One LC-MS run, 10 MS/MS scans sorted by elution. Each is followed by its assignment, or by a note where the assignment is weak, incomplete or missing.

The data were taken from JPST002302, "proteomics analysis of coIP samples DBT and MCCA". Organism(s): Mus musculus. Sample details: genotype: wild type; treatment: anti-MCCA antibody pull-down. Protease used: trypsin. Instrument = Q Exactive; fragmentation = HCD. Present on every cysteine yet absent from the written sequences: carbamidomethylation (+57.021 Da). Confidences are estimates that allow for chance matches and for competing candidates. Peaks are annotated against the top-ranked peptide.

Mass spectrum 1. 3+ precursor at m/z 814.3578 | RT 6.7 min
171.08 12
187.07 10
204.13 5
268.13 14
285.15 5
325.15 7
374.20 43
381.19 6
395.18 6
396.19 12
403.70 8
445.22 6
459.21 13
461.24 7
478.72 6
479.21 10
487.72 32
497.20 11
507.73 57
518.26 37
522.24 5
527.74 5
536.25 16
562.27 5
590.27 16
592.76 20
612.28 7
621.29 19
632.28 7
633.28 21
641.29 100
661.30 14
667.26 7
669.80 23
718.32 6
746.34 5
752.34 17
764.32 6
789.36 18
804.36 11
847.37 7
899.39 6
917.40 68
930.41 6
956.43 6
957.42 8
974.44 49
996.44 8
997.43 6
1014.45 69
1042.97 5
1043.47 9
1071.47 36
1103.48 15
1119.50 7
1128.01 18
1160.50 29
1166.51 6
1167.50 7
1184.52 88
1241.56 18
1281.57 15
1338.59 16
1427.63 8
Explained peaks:
  1160.50 y13+
  1281.57 b15+
  764.32 y9-H2O+
  930.41 b11-NH3+
Best hit: SISSSVAGNSGGYGGSSFGGSSGFGGGR[+0.9840] (tentative, 40%); or other (tentative, 60%)

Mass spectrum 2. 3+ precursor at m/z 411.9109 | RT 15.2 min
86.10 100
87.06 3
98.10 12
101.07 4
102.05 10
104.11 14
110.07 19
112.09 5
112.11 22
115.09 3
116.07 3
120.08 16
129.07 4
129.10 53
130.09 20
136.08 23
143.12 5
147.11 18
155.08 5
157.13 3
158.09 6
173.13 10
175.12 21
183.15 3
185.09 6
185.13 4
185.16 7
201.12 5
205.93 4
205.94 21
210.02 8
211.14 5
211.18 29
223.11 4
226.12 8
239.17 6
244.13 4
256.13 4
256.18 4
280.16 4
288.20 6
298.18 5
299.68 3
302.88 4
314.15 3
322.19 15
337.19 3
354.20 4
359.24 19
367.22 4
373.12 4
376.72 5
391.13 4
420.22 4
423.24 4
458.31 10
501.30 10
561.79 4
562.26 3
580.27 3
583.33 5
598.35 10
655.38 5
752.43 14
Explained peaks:
  147.11 y1+ +K
  501.30 y5+
  598.35 y6+ +P
  299.68 y6++
  655.38 y7+ +G
  752.43 y8+ +P
  376.72 y8++
  239.17 b2+ +[+26.0157]-VL
  354.20 b3+ +D
  367.22 b7++
  129.10 y1-H2O+
  130.09 y1-NH3+
  98.10 a1+
  211.18 a2+
  256.13 PAS internal
  420.22 PGPPA internal
  86.10 immonium L/I
Best hit: [+26.0157]-VLDKPGPPASVK (fairly confident, 85%); or other (doubtful, 15%)
Monoisotopic mass: 1232.7129 Da | Precursor mass error: -1.6 ppm | Bonds covered: 7 of 11 | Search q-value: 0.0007 | Stretches of unproven order: V1-L2, P8-V11

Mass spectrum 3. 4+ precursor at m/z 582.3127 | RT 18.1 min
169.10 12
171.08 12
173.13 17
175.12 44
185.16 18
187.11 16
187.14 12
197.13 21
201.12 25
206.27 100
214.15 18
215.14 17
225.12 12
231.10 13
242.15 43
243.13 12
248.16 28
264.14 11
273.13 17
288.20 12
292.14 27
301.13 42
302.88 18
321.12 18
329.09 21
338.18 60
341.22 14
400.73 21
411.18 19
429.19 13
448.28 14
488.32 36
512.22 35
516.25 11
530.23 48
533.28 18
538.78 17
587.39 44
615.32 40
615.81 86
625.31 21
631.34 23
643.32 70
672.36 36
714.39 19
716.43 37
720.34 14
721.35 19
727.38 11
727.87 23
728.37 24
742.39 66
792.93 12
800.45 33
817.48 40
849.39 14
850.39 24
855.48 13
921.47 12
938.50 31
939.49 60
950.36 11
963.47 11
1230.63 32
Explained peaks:
  248.16 y2+ +TK
  448.28 y4+ +TV
  714.39 y6+ +HQ[+0.9840]
  939.49 y8+ +PQ
  538.78 y9++ +H
  1230.63 y11+ +PG
  615.81 y11++
  672.36 y12++ +L
  792.93 y14++ +IQ
  301.13 b2+ +HY
  429.19 b3+ +Q
  530.23 b4+ +T
  643.32 b5+ +L
  742.39 b6+ +V
  855.48 b7+ +I
  727.38 b19+++
  921.47 y8-H2O+
  727.87 y13-NH3++
  411.18 b3-H2O+
  512.22 b4-H2O+
  625.31 b5-H2O+
  273.13 a2+
  615.32 a5+
  173.13 TV-CO internal
  187.14 TL-CO internal
  197.13 TL-H2O internal
  201.12 TV internal
  214.15 IQ-CO internal
  215.14 TL internal
  231.10 Q[+0.9840]T internal
  242.15 IQ internal
  292.14 PGH internal
  341.22 VIQ internal
  728.37 y13-NH3++ M+1
Best hit: HYQTLVIQLPGHPQHQ[+0.9840]TVTK (leaning, 80%); or HYQTLVIQLPGHPQ[+0.9840]HQTVTK (doubtful, 15%)
The doubt is over which residue is modified.

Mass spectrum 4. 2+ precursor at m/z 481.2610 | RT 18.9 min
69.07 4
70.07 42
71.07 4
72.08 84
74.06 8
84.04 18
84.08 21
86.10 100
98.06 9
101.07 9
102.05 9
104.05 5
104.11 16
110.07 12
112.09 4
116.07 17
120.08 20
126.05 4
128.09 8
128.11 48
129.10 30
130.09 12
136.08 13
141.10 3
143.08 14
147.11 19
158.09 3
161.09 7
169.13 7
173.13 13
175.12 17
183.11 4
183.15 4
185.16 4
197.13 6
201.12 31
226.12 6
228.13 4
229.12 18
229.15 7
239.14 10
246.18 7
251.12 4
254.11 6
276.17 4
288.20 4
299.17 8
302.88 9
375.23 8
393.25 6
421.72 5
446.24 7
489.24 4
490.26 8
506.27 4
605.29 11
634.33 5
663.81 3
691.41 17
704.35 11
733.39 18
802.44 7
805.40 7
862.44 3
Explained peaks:
  175.12 y1+ +R
  288.20 y2+ +L
  506.27 y3+ +W[+31.9898]
  634.33 y4+ +Q
  733.39 y5+ +V
  862.44 y6+ +E
  229.12 b2+ +VE
  158.09 y1-NH3+
  489.24 y3-NH3+
  201.12 a2+
  72.08 immonium V
  84.04 immonium E-H2O
  86.10 immonium L/I
  101.07 immonium Q
  102.05 immonium E
  112.09 immonium R-NH3
Best hit: VEVQW[+31.9898]LR (tentative, 40%); or other (tentative, 60%)

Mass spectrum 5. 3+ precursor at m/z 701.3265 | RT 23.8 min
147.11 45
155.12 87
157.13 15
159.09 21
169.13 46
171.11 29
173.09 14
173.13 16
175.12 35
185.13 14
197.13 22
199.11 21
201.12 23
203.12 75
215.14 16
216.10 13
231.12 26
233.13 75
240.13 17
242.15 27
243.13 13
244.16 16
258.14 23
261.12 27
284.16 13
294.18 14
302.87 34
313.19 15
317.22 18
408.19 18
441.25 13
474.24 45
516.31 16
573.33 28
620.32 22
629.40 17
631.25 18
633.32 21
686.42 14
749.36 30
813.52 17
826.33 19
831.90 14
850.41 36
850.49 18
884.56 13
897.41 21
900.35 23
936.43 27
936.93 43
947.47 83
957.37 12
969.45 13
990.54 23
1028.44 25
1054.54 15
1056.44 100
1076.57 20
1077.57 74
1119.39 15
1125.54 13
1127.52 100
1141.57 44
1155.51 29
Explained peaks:
  147.11 y1+ +K
  317.22 y3+ +AV
  620.32 y6+ +TSD
  749.36 y7+ +E
  850.41 y8+ +T
  947.47 y9+ +P
  474.24 y9++
  936.43 y18++
  231.12 b2+ +VM
  900.35 b8+
  1056.44 b10+ +VG
  1155.51 b11+ +V
  203.12 a2+
  1028.44 a10+
  1127.52 a11+
  313.19 GVGV internal
  631.25 PTETSD internal
  936.93 y18++ M+1
Best hit: VMAENEFGVGVPTETSDAVK with a sodium ion in place of a proton (+21.982 Da); the site is not settled (tentative, 40%); or other (tentative, 60%)

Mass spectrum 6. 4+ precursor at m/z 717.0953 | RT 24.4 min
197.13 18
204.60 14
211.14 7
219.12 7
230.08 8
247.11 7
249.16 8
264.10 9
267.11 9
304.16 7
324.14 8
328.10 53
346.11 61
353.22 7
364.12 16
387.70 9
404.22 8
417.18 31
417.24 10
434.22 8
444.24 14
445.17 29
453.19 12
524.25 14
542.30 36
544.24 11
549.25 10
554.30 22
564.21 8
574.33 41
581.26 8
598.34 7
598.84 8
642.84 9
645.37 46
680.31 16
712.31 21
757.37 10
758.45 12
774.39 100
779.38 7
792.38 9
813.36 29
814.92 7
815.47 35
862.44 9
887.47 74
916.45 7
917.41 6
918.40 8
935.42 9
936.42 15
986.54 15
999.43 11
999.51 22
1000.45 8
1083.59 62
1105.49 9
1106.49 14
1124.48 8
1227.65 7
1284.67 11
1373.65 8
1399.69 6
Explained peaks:
  304.16 y2+ +ER
  417.24 y3+ +L
  554.30 y4+ +H
  774.39 y6+ +GY
  387.70 y6++
  887.47 y7+ +I
  444.24 y7++
  986.54 y8+ +V
  1083.59 y9+ +P
  542.30 y9++
  1227.65 y11+ +GS
  1284.67 y12+ +G
  642.84 y12++
  1399.69 y13+ +N[+0.9840]
  757.37 y14++ +N
  862.44 y16++ +PI
  364.12 b3+ +ESM[+15.9949]
  346.11 b3-H2O+
  445.17 b4-H2O+
  544.24 b5-H2O+
  1124.48 b9-H2O+
  197.13 PV internal
  211.14 PI internal
  230.08 NN[+0.9840] internal
  267.11 HE internal
  324.14 WH internal
  453.19 WHE internal
Best hit: ESM[+15.9949]VVQWHEPINN[+0.9840]GGSPVIGYHLER (fairly confident, 95%)
Molecular formula: C126H189N35O40S | Monoisotopic mass: 2864.3552 Da | Precursor mass error: -1.1 ppm | Bonds covered: 13 of 24 | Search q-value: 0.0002 | Stretches of unproven order: E1-M3, V4-E9, P10-I11, G15-S16, G20-Y21, E24-R25

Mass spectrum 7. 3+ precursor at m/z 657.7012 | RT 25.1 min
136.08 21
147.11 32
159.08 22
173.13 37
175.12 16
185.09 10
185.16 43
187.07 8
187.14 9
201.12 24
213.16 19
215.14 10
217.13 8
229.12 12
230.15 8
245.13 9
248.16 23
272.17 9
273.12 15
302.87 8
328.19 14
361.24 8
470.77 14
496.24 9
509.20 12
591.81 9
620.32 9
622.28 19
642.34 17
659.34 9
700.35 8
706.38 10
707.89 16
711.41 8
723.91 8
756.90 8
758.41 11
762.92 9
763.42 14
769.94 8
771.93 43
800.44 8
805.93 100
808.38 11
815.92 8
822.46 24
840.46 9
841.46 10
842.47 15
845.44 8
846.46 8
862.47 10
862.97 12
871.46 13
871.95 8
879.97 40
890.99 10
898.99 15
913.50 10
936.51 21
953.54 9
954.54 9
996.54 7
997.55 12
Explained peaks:
  147.11 y1+ +K
  248.16 y2+ +T
  361.24 y3+ +I
  771.93 y14++
  822.46 y15++ +T
  879.97 y16++ +D
  936.51 y17++ +L
  213.16 b2+ +VL
  328.19 b3+ +D
  805.93 b15++
  862.47 b16++ +I
  230.15 y2-H2O+
  762.92 y14-H2O++
  763.42 y14-NH3++
  871.46 y16-NH3++
  185.16 a2+
  187.14 IT-CO internal
  201.12 LD-CO internal
  215.14 IT internal
  229.12 LD internal
  862.97 b16++ M+1
Best hit: VLDTPGPVLNLRPTDITK with a sodium ion in place of a proton (+21.982 Da) (unlocalised) (tentative, 40%); or other (tentative, 60%)

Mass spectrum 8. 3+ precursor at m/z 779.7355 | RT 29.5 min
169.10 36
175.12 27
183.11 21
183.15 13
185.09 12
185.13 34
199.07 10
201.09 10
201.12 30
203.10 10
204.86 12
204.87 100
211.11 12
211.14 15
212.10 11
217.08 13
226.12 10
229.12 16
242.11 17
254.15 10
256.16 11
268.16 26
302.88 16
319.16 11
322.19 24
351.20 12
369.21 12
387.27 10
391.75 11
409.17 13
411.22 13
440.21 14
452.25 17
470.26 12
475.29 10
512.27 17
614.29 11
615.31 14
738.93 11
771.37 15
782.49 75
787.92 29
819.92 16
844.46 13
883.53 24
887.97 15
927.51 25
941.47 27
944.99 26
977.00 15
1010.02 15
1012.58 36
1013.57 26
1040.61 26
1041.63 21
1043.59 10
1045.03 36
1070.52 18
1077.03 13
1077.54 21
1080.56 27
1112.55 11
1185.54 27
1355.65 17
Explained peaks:
  175.12 y1+ +R
  387.27 y3+ +VI
  782.49 y7+
  391.75 y7++
  883.53 y8+ +T
  819.92 y15++
  977.00 y18++ +NSI
  1077.03 y20++ +AE
  1112.55 y21++ +A
  185.13 b2+ +IA
  256.16 b3+ +A
  787.92 y15-CH4SO++
  944.99 y18-CH4SO++
  1045.03 y20-CH4SO++
  1080.56 y21-CH4SO++
  1077.54 y20++ M+1
Best hit: IAAENSIGM[+15.9949]GPFVETPNALVIR with a sodium ion in place of a proton (+21.982 Da) (unlocalised) (doubtful, 35%); or other (leaning, 65%)

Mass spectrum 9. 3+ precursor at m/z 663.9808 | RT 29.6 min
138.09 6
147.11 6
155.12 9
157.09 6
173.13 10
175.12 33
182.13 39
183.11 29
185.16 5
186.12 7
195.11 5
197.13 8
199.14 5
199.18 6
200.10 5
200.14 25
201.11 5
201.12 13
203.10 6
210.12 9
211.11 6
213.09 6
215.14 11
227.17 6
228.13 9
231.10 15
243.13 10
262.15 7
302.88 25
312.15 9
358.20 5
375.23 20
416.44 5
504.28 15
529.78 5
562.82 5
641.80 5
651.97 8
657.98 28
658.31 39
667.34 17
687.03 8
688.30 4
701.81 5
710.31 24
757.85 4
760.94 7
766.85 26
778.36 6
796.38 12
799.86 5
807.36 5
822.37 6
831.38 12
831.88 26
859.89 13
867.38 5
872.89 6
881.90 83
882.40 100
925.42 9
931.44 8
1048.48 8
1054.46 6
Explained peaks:
  175.12 y1+ +R
  262.15 y2+ +S
  375.23 y3+ +I
  504.28 y4+ +E
  667.34 y5+ +Y
  796.38 y6+ +E
  925.42 y7+ +E
  1054.46 y8+ +E
  710.31 y11++ +TE[+21.9819]I
  766.85 y12++ +I
  831.38 y13++ +E
  881.90 y14++ +T
  931.44 y15++ +V
  228.13 b2+ +QV
  358.20 y3-NH3+
  778.36 y6-H2O+
  757.85 y12-H2O++
  822.37 y13-H2O++
  872.89 y14-H2O++
  210.12 b2-H2O+
  211.11 b2-NH3+
  312.15 b3-NH3+
  1048.48 b9-NH3+
  200.14 a2+
  657.98 p-H2O+++
  658.31 p-NH3+++
  173.13 VT-CO internal
  183.11 VT-H2O internal
  197.13 IT-H2O internal
  201.12 VT internal
  203.10 TE-CO internal
  213.09 TE-H2O internal
  215.14 IT internal
  231.10 TE internal
  243.13 EI internal
  882.40 y14++ M+1
Best hit: QVTEITEIEEEYEISR plus a sodium ion in place of a proton (+21.982 Da), site not determined (fairly confident, 90%)

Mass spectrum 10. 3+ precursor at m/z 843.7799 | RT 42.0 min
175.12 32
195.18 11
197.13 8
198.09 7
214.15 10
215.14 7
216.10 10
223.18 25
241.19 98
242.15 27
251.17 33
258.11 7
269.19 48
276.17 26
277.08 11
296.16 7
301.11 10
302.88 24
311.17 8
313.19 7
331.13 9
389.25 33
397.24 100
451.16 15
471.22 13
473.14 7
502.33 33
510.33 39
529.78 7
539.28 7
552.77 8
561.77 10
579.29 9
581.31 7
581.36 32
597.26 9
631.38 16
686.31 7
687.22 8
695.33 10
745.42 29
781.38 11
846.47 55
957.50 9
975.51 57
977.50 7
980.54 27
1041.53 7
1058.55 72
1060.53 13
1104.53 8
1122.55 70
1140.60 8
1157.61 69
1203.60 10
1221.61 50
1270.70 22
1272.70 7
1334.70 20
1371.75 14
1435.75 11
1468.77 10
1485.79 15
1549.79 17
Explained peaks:
  175.12 y1+ +R
  276.17 y2+ +T
  389.25 y3+ +L
  502.33 y4+ +L
  631.38 y5+ +E
  745.42 y6+ +N
  846.47 y7+ +T
  975.51 y8+ +E
  1122.55 y9+ +M[+15.9949]
  561.77 y9++
  1221.61 y10+ +V
  1334.70 y11+ +L
  1435.75 y12+ +T
  1549.79 y13+ +N
  269.19 b2+ +[+42.0106]-LI
  397.24 b3+ +Q
  510.33 b4+ +L
  581.36 b5+ +A
  980.54 b9+
  957.50 y8-H2O+
  1058.55 y9-CH4SO+
  1104.53 y9-H2O+
  529.78 y9-CH4SO++
  552.77 y9-H2O++
  1157.61 y10-CH4SO+
  1203.60 y10-H2O+
  1270.70 y11-CH4SO+
  1371.75 y12-CH4SO+
  1485.79 y13-CH4SO+
  251.17 b2-H2O+
  241.19 a2+
  197.13 TL-H2O internal
  198.09 NT-H2O internal
  214.15 IQ-CO internal
  215.14 TL internal
  216.10 NT internal
  242.15 IQ internal
  258.11 AEG internal
  277.08 M[+15.9949]E internal
  301.11 EGN internal
  313.19 QLA internal
Best hit: [+42.0106]-LIQLAEGNVNTLVM[+15.9949]ETNELLTR (fairly confident, 85%); or other (doubtful, 15%)
Molecular formula: C108H185N29O38S | Monoisotopic mass: 2528.3156 Da | Precursor mass error: +0.9 ppm | Bonds covered: 17 of 21 | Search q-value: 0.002 | Stretches of unproven order: L1-I2, E6-V9